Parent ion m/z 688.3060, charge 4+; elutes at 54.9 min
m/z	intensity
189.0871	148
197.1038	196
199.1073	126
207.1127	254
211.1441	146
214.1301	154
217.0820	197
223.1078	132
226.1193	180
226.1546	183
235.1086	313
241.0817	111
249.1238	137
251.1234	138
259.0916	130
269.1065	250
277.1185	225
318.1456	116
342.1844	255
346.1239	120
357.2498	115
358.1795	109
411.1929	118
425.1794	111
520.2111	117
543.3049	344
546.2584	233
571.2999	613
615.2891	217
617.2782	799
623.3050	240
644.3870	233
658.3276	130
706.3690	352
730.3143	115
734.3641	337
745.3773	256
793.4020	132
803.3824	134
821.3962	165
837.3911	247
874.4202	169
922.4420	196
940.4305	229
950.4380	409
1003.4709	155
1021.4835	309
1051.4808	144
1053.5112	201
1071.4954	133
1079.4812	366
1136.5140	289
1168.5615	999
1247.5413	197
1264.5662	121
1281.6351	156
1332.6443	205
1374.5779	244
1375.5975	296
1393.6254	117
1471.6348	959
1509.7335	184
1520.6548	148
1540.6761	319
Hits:
#1 GRPPYYSEEMFEQDFEKPKEED	99%
PTMs: none | Precursor error: +3.5 ppm | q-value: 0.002 | Protein's organism: Homo sapiens
Ion assignments: b2-NH3 = 197.10 | b2 = 214.13 | internal-SEE = 346.12 | internal-PPY = 358.18 | a5 = 543.30 | b5 = 571.30 | y5 = 617.28 | a6 = 706.37 | b6 = 734.36 | y6 = 745.38 | a7 = 793.40 | b7-H2O = 803.38 | b7 = 821.40 | y7 = 874.42 | a8 = 922.44 | b8 = 950.44 | y8-H2O = 1003.47 | y8 = 1021.48 | a9 = 1051.48 | b9 = 1079.48 | y9 = 1136.51 | y10-NH3 = 1247.54 | y10 = 1264.57 | y11-H2O = 1375.60 | y11 = 1393.63 | y12 = 1540.68

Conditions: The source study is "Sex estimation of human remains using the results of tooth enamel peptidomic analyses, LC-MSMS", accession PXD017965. The sample is from Homo sapiens. Recorded for this sample: material: tooth enamel (archaeological remains). A protease was not used on the sample before the peptides were measured. Analysis was carried out on Q Exactive.